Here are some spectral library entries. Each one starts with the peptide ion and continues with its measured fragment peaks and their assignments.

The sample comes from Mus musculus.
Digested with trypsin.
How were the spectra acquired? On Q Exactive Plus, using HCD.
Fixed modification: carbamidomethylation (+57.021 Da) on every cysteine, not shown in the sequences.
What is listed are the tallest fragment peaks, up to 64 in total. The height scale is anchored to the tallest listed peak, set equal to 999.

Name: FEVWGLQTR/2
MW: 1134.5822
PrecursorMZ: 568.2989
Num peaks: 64
84.045 48 E-18 immonium
84.081 68
84.491 46
86.097 538 L/I immonium
97.729 27
101.071 52 Q immonium
102.055 73 E immonium
104.053 32
110.072 79
120.081 807 F immonium
127.087 77
129.102 89
130.066 24
130.086 27
136.076 360
143.118 36 internal GL-28
147.113 58
158.092 27 y1-17
159.091 146 W immonium
171.113 33 internal GL
173.128 32
175.119 141 y1
177.102 51
186.091 67
187.087 42
201.123 83
205.097 26
213.087 31
219.113 157
226.155 38
240.135 24
244.165 274
249.123 696 a2
249.160 188
258.162 71 internal VW-28
267.116 98
276.166 42 y2
277.118 999 b2
277.151 52
286.154 50 internal VW
296.150 36
324.145 53
334.176 59
372.193 65 y6-17^2
376.186 78 b3
380.709 32 y6^2
387.200 50 y3-17
404.225 77 y3
456.246 80
517.309 80 y4
557.303 33 y5-17
574.330 715 y5
690.346 67
719.405 30
743.383 50 y6-17
760.409 915 y6
769.358 30
839.386 64
840.392 154
859.477 560 y7
860.469 296
971.438 35
988.521 79 y8
1023.517 45
Confidence: very strong, 99%

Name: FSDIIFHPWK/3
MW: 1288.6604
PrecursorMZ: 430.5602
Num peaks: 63
97.065 31
97.730 135
98.985 264
99.044 16
101.060 19
103.054 19
109.064 14
110.071 155 H immonium
113.059 16
115.075 15
120.081 999 F immonium
129.102 76 y1-18
130.065 18
130.086 63 y1-17
136.075 67
137.058 19
143.117 19
147.112 64 y1
157.060 19
162.091 62
167.055 21
169.085 29
175.118 28
177.101 28
185.046 15
185.163 16
187.086 17
199.179 35 internal II-28
201.123 128
203.066 26 internal SD
207.112 92 a2
208.952 124
210.950 23
223.156 21
227.176 20 internal II
233.163 57
244.166 18
246.179 17
251.149 30
255.147 22
256.144 21 internal PW-28
272.175 34
284.138 67 internal PW
316.150 68 internal SDI
320.916 19
333.192 36 y2
339.731 18
342.016 30
346.104 21
359.028 93
360.028 250
367.171 17
398.217 31 internal IFH
414.232 20 y6^2
421.693 88
422.189 29
470.777 17 y7^2
532.266 21
549.292 31 y4-18
567.304 23 y4
601.392 24
714.366 76 y5
827.451 115 y6
Confidence: very strong, 99%

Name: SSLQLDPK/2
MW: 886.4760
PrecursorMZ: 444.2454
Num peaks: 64
70.066 365 P immonium
72.081 492
74.061 38
84.045 100 Q-17 immonium
84.081 248 K-17 immonium
86.097 960 L/I immonium
87.056 68
91.058 43
97.730 40
101.071 83 Q immonium
102.055 101
110.071 148
115.087 31
120.081 100
128.107 31
129.066 64
129.102 263 y1-18
130.086 100 y1-17
136.076 140
143.118 170
147.076 159 a2
147.112 265 y1
157.133 34
167.055 51
171.113 100
173.128 999
175.071 80 b2
175.119 85
185.091 38
185.165 58
197.127 39
199.108 37
201.086 40
201.123 246
215.139 41
225.122 42
226.155 104 y2-18
227.102 110
242.149 136
244.165 719 y2
254.149 35
258.143 38
260.197 31
270.144 80 b3-18
276.155 54
339.166 48
355.196 31
357.177 49 internal QLD
358.673 47
359.028 247
373.207 607
434.719 37
472.278 56 y4
486.292 43
515.318 163
516.321 168
557.332 44
583.309 30 y5-17
600.335 74 y5
619.286 43
675.333 42
686.368 118
713.418 50 y6
716.439 40
Confidence: very strong, 99%

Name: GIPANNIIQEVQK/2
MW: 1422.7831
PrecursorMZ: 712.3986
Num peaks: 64
101.071 163 Q immonium
104.053 150
110.071 284
120.081 435
129.102 999 y1-18
130.086 223 y1-17
136.076 358
141.102 359
143.118 464 a2
147.113 360 y1
169.097 358
171.112 186 b2
175.119 558
177.101 126
183.149 133
200.139 268
201.123 140
227.175 131
228.135 159
242.150 182
244.166 140
258.145 228 y2-17
274.120 238
275.170 173 y2
283.140 243 internal PAN
286.150 173
292.128 161
304.160 371
374.191 169
374.241 148 y3
397.182 289 internal PANN
493.241 165
503.285 162 y4
510.267 311 internal PANNI
616.377 206
618.830 148 y11-17^2
627.345 536 y11^2
631.340 284 y5
632.411 361
643.365 133
703.322 148
703.824 154
731.403 132
744.422 783 y6
746.412 274
833.443 152
857.510 191 y7
860.442 185
894.470 272
930.471 137
931.476 304
932.477 343
964.472 183
971.560 127 y8
1022.501 168
1030.547 214
1031.540 324
1082.527 184
1085.598 371 y9
1093.522 153
1120.507 134
1156.638 208 y10
1196.561 210
1253.691 175 y11
Confidence: very strong, 99%

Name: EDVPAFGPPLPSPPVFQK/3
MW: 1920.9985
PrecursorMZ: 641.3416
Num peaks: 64
136.075 266
141.102 90
147.112 110 y1
157.096 95
159.091 238
169.097 142
169.133 96
173.128 147
175.119 274
185.092 200
197.128 151
199.071 97
201.123 380
217.137 321
227.066 107 b2-18
229.117 140
242.150 149
245.076 281 b2
245.131 122
252.134 79 internal GPP
356.190 123
358.210 273 y6^2
371.239 213
373.178 134
373.228 113
422.238 91 y3
441.249 115 y8-18^2
450.251 119 y8^2
470.240 116 internal PAFGP
508.288 127
569.340 999
587.316 175
603.847 115 y11^2
618.359 144 y5
621.369 90
652.381 113
668.408 272
671.352 102
680.380 136
698.306 81 b7-18
702.413 140
708.404 115
715.413 757 y6
716.303 192
716.432 228
797.451 163
802.448 148 y7
807.454 137
837.442 112
841.452 89
849.481 147
850.479 153
875.455 139
898.504 205
899.498 619 y8
908.487 108
912.502 100
922.476 161
950.525 113
951.522 140
1011.584 97
1051.569 83
1052.581 167
1109.627 97 y10
Confidence: very strong, 99%